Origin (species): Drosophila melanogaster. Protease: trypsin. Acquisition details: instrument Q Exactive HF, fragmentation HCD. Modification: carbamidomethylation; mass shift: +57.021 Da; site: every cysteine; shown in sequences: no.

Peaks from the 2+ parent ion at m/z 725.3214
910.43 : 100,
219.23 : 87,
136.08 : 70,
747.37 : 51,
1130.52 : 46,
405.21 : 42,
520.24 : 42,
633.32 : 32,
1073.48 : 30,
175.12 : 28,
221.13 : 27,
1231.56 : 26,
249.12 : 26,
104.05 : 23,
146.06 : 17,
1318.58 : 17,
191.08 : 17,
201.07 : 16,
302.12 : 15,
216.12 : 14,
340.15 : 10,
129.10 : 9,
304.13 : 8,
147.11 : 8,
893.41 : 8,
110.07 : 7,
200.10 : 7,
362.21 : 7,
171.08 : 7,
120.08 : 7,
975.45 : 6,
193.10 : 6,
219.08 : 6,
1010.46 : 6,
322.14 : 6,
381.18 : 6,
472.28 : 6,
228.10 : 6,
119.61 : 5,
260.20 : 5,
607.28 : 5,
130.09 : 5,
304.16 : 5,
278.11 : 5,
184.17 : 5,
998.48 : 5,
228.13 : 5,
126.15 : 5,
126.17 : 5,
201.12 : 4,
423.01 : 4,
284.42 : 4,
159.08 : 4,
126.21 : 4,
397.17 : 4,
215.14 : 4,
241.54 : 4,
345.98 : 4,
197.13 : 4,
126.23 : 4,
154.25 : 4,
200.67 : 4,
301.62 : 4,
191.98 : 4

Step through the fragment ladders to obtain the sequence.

Neutral mass 1448.628 Da (precursor m/z 725.3214, 2+).

Stepping through the y ions from the C-terminus, beginning from water plus a proton (19.018):
y1 175.12: +156.10 = R
y2 304.16: +129.04 = E
y3 405.21: +101.05 = T
y4 520.24: +115.03 = D
y5 633.32: +113.08 = L/I
y6 747.37: +114.05 = N
y7 910.43: +163.06 = Y
y8 1073.48: +163.05 = Y
y9 1130.52: +57.04 = G
y10 1231.56: +101.04 = T
y11 1318.58: +87.02 = S
Delta mass, final y ion to intact peptide (MH+): 131.06 = M

Peptide matched to the spectrum: MSTGYYNIDTER, computed mass 1448.624 Da. The masses do not tell L from I, so that choice is not read from the ladders.

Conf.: 99%
What each peak is:
imm. M 104.05
imm. Y 136.08
internal-TG 159.08
y(1) 175.12
a(2) 191.08
b(2)-H2O 201.07
b(2) 219.08
internal-NI 228.13
internal-YN 278.11
b(3)-H2O 302.12
internal-TGY-H2O 304.13
y(2) 304.16
internal-TGY 322.14
y(3) 405.21
y(4) 520.24
y(10)-H2O++ 607.28
y(5) 633.32
y(6) 747.37
y(7)-NH3 893.41
y(7) 910.43
y(8) 1073.48
y(9) 1130.52
y(10) 1231.56
y(11) 1318.58